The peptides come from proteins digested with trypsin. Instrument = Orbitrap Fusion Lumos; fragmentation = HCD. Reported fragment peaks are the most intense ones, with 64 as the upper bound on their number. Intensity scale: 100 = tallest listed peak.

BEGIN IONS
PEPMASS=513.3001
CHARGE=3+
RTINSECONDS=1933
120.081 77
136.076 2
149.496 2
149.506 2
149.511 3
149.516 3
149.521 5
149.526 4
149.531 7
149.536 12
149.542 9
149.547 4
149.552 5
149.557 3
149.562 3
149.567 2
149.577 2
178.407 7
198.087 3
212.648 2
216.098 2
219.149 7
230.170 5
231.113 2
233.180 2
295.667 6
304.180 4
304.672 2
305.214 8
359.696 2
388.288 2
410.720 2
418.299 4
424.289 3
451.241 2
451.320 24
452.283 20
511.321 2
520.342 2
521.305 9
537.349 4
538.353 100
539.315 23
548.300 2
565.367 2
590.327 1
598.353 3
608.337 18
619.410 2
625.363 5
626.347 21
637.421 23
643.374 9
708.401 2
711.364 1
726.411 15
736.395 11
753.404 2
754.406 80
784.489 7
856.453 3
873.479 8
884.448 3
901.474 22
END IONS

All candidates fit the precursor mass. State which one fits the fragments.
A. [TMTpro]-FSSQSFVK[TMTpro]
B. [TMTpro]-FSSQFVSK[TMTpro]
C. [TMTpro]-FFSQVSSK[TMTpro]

Answer: B

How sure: high
Annotation: 451.32 -> y1, 538.35 -> y2, 637.42 -> y3, 784.49 -> y4, 452.28 -> b1, 539.32 -> b2, 626.35 -> b3, 754.41 -> b4, 901.47 -> b5, 520.34 -> y2-H2O, 619.41 -> y3-H2O, 521.31 -> b2-H2O, 608.34 -> b3-H2O, 736.40 -> b4-H2O, 884.45 -> b5-NH3, 424.29 -> a1, 511.32 -> a2, 598.35 -> a3, 726.41 -> a4, 873.48 -> a5, 198.09 -> int(SQ-H2O), 216.10 -> int(SQ), 120.08 -> F immonium, 305.21 -> tag ion